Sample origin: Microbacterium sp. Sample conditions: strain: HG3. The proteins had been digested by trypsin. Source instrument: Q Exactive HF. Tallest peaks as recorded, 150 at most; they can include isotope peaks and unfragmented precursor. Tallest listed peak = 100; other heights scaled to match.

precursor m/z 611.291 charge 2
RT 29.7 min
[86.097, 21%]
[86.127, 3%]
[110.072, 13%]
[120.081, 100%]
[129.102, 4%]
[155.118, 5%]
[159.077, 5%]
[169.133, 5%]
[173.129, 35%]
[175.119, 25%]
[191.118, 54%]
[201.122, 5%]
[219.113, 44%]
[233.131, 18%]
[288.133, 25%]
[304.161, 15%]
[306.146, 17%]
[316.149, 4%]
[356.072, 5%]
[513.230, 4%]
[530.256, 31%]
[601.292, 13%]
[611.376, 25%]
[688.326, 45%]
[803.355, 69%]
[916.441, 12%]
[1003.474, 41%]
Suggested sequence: FASIDSAPEER [very high]
Mods: none
Chemical formula: C52H80N14O20
Calculated monoisotopic mass: 1220.5673 Da
Termini: one end was not made by the enzyme
Order not shown by the fragments: F1-A2, P8-E9
Peak labels:
* 86.097 = imm(L/I)
* 120.081 = imm(F)
* 159.077 = AS internal
* 173.129 = SI-CO internal
* 175.119 = y1
* 191.118 = a2
* 201.122 = SI internal
* 219.113 = b2
* 288.133 = b3-H2O
* 304.161 = y2
* 306.146 = b3
* 316.149 = SID internal
* 513.230 = y4-NH3
* 530.256 = y4
* 601.292 = y5
* 688.326 = y6
* 803.355 = y7
* 916.441 = y8
* 1003.474 = y9